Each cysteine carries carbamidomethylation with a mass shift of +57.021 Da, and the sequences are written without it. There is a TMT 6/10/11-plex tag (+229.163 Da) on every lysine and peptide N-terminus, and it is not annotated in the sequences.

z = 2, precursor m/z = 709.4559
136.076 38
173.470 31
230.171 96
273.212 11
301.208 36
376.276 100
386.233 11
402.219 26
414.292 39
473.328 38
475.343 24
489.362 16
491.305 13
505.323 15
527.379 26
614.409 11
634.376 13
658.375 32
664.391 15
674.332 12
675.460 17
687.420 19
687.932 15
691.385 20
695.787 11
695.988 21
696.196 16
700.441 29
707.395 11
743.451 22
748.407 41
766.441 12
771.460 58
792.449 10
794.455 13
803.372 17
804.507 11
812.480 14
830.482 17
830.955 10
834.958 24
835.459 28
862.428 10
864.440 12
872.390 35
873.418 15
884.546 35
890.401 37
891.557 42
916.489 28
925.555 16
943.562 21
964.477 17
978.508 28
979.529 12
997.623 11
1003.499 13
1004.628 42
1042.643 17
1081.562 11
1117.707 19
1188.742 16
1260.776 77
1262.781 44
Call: AIISESIVK, confident, 99%
Modified residues: only the fixed ones | Formula: C59[13C]8H118N12[15N]2O18 | Calculated mass: 1416.8958 Da | Source protein: Uncharacterized protein (CHLRE_07g338050v5, A8JCE9) | Organism: Chlamydomonas reinhardtii | Stretches of unproven order: none
Fragment annotation: 376.276 is y1, 475.343 is y2, 675.460 is y4, 804.507 is y5, 1004.628 is y7, 1117.707 is y8, 301.208 is b1, 414.292 is b2, 527.379 is b3, 614.409 is b4, 743.451 is b5, 830.482 is b6, 943.562 is b7, 1042.643 is b8, 812.480 is b6-H2O, 925.555 is b7-H2O, 273.212 is a1, 230.171 is intact tag

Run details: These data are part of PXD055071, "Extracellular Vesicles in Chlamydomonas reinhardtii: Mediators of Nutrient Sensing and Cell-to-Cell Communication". The origin of the sample is Chlamydomonas reinhardtii. The sample: material: extracellular vesicles from culture medium. The proteins underwent trypsin digestion. Acquisition details: instrument Orbitrap Fusion, fragmentation HCD.